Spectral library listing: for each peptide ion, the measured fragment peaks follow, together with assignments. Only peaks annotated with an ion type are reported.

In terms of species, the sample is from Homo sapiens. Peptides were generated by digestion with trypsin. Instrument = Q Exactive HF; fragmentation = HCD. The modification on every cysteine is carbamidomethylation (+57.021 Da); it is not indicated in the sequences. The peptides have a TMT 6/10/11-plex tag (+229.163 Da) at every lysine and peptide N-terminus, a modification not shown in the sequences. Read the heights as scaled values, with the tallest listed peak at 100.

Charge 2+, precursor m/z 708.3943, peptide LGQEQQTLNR
158.092	9	y1-NH3
175.119	34	y1
230.170	100	cleaved tag
272.135	15	y2-NH3
315.259	23	a1
343.254	18	b1
400.276	15	b2
402.246	6	y3
500.339	11	a3
503.294	8	y4
528.334	28	b3
629.382	12	a4
657.376	28	b4
699.881	8	p-NH3++
757.440	8	a5
759.411	17	y6
785.435	25	b5
888.451	7	y7
913.493	16	b6
996.531	7	b7-H2O
1014.543	9	b7
1056.506	6	y9-NH3
1073.533	33	y9
Confidence: 99%